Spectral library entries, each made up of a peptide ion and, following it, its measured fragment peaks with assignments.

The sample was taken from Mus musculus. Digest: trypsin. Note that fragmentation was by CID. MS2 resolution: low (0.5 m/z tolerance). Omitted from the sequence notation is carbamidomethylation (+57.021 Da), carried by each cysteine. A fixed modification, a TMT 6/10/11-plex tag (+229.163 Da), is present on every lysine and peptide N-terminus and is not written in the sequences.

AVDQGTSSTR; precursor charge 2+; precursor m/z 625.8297
(230.22, 4);
(241.37, 1);
(273.28, 5) a1+;
(301.27, 9) b1+;
(363.15, 1);
(372.33, 2) a2+;
(400.43, 9) b2+;
(417.50, 2);
(433.07, 1);
(435.92, 2);
(443.41, 1);
(450.25, 3) y4+;
(461.37, 2);
(470.37, 1);
(514.70, 2);
(515.31, 98) b3+;
(516.18, 8) b3+ isotope;
(551.05, 1);
(568.92, 2);
(572.92, 2);
(577.89, 1);
(579.81, 2);
(585.83, 2);
(590.82, 3);
(592.78, 1);
(594.70, 3);
(598.60, 1);
(599.30, 1);
(601.77, 2);
(603.89, 13);
(604.75, 4);
(605.73, 1);
(608.00, 16) y6+;
(609.31, 2);
(610.78, 4);
(616.95, 44) p-H2O++;
(618.40, 1);
(643.31, 4) b4+;
(700.28, 4) b5+;
(701.25, 1) b5+ isotope;
(718.30, 8) y7-H2O+;
(719.26, 8);
(736.35, 100) y7+;
(783.40, 2);
(801.36, 7) b6+;
(834.13, 1);
(851.25, 11) y8+;
(870.24, 2);
(888.32, 6) b7+;
(950.35, 10) y9+;
(951.34, 1) y9+ isotope;
(957.44, 2);
(975.45, 4) b8+;
(1021.44, 5);
(1022.59, 1);
(1032.61, 1);
(1058.36, 3) b9-H2O+;
(1076.48, 3) b9+;
(1092.53, 4);
(1093.41, 4);
(1094.37, 9);
(1095.41, 3);
(1096.49, 7);
(1097.35, 1)
Match confidence: 99%

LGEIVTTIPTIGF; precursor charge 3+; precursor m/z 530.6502
(166.14, 13) y1+;
(177.30, 4);
(199.28, 1);
(223.31, 32) y2+;
(224.33, 2);
(230.34, 1);
(294.30, 3);
(312.35, 3);
(316.38, 1);
(336.32, 8) y3+;
(343.21, 2);
(344.36, 2);
(369.30, 14);
(370.57, 2);
(371.43, 21) b5++;
(400.21, 2);
(401.39, 4);
(416.49, 3);
(421.27, 1);
(421.92, 18) b6++;
(425.38, 7);
(450.59, 1);
(454.46, 7);
(463.41, 28) b7-H2O++;
(465.59, 2);
(469.71, 4);
(472.45, 7) b7++;
(475.70, 9);
(502.34, 8);
(509.64, 2);
(512.88, 4);
(515.08, 5);
(516.44, 2);
(518.71, 17);
(519.99, 87) b8-H2O++;
(534.33, 27) y5+;
(535.30, 3) y5+ isotope;
(577.50, 1);
(609.79, 2);
(618.87, 4) b10-H2O++;
(627.78, 7);
(642.44, 13) b4+;
(647.31, 9) y6+;
(648.43, 1) y6+ isotope;
(657.42, 2);
(662.34, 1);
(666.41, 12);
(675.43, 100) b11-H2O++;
(684.40, 53) b11++;
(694.97, 8);
(703.93, 19) b12-H2O++;
(712.09, 2);
(712.95, 89) b12++;
(741.34, 11) b5+;
(742.48, 1) b5+ isotope;
(748.26, 8) y7+;
(831.43, 2);
(842.30, 1);
(849.48, 15) y8+;
(925.40, 4);
(943.30, 2);
(1038.62, 2);
(1056.44, 21) b8+;
(1057.61, 5) b8+ isotope
Match confidence: 99%

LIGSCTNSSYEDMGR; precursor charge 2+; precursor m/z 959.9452
(315.16, 6) a1+;
(343.13, 23) b1+;
(344.13, 6);
(363.10, 42) y3+;
(364.05, 12) y3+ isotope;
(456.23, 22) b2+;
(457.20, 7) b2+ isotope;
(478.16, 11) y4+;
(479.17, 4) y4+ isotope;
(513.29, 7) b3+;
(600.18, 7) b4+;
(760.11, 6);
(761.21, 7);
(770.12, 6) y6+;
(771.29, 5);
(839.26, 3) y7-H2O+;
(857.07, 5);
(858.00, 4);
(861.21, 6);
(862.23, 4);
(914.75, 12);
(927.26, 4) y8-NH3+;
(929.51, 4);
(938.21, 14);
(942.44, 15);
(944.01, 10);
(945.16, 12);
(951.52, 100);
(975.23, 8);
(976.19, 9);
(1058.12, 5);
(1059.17, 7);
(1062.21, 4);
(1063.28, 6);
(1132.32, 4) b9-NH3+;
(1149.31, 4);
(1150.34, 8);
(1159.23, 4) y10+;
(1160.37, 9);
(1313.59, 7);
(1320.32, 12);
(1407.42, 13);
(1441.38, 6);
(1442.44, 22);
(1463.25, 17);
(1464.32, 63);
(1465.40, 11);
(1539.34, 4);
(1540.46, 4);
(1556.48, 22) b12+;
(1557.47, 89);
(1558.66, 21);
(1576.35, 9);
(1577.39, 47);
(1578.49, 12);
(1688.41, 5);
(1689.47, 3);
(1690.45, 9);
(1745.41, 7);
(1761.45, 10);
(1762.38, 16);
(1763.44, 17);
(1764.45, 10);
(1765.43, 14)
Match confidence: 99%